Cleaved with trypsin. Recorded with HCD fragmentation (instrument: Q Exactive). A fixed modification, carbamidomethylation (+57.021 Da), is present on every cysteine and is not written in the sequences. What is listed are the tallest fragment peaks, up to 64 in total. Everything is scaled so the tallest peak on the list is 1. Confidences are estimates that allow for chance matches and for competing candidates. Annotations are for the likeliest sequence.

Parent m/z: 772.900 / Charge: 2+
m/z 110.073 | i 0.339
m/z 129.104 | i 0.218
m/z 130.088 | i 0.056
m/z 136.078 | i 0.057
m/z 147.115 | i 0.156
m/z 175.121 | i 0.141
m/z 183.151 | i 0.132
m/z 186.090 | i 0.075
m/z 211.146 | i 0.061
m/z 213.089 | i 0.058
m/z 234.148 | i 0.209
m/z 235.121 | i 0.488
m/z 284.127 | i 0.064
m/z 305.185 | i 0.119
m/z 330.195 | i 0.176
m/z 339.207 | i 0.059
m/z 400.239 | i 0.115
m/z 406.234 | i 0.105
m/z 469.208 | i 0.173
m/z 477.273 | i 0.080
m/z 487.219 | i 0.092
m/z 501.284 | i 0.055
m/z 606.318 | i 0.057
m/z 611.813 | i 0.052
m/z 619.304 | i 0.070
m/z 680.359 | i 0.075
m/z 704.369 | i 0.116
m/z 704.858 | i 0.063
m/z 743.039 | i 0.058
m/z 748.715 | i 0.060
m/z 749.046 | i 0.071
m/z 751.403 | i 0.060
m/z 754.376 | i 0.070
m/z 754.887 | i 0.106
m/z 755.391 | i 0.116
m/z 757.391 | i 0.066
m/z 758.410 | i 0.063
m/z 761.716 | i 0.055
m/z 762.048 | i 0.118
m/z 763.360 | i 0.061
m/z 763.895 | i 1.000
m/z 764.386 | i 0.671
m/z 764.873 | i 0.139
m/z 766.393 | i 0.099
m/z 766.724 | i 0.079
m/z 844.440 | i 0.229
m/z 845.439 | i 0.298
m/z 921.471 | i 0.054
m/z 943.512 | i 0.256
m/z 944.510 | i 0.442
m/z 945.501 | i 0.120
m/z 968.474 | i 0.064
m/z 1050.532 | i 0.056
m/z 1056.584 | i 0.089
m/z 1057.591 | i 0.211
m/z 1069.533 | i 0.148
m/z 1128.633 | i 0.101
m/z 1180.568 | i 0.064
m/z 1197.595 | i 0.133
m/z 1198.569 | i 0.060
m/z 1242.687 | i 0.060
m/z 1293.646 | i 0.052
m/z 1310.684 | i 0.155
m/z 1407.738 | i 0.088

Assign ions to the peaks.
147.115  y1 +K
234.148  y2 +S
305.185  y3 +A
406.234  y4 +T
477.273  y5 +A
606.318  y6 +E
968.474  y9 +SFQ
1069.533  y10 +T
1197.595  y11 +Q
1310.684  y12 +I
1407.738  y13 +P
704.369  y13++
235.121  b2 +HP
129.104  y1-H2O
130.088  y1-NH3
1180.568  y11-NH3
330.195  b3-H2O
921.471  b8-H2O
1050.532  b9-H2O
611.813  b11-H2O++
1293.646  b12-H2O
763.895  parent-H2O++
764.386  parent-NH3++
183.151  int. PI-CO
211.146  int. PI
339.207  int. PIQ
110.073  imm. H

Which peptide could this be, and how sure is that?
HPIQTSFQEATASK
Chance of being right: 99%

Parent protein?
Nuclear pore membrane glycoprotein 210 (NUP210, Q8TEM1), residues 1563 to 1576.

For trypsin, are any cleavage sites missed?
None were missed.

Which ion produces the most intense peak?
Ion: parent-H2O++. m/z: 763.895. Corresponds to the whole peptide after loss of water.

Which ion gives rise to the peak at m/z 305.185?
m/z 305.185: y3, the last 3 residues (ASK), charge 1+.